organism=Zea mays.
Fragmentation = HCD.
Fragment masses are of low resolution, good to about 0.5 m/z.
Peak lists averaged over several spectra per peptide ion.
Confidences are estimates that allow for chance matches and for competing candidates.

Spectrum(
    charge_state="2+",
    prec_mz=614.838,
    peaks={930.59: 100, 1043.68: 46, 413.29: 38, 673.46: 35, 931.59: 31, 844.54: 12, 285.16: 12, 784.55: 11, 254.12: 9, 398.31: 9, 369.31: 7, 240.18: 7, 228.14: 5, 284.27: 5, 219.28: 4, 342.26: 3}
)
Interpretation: GQLSGILFHEK (confidence 0.90)
Modified residues: none
Calculated mass: 1227.6612 Da
Share of listed intensity explained: 77%
Cleavages seen: 4 of 10
Order taken from the database: G1-Q2, S4-I6, L7-F8, H9-K11
Labelled peaks: 369.31 is b4-NH3+ | 413.29 is y3+ | 673.46 is y5+ | 930.59 is y8+ | 931.59 is y8+ iso1 | 1043.68 is y9+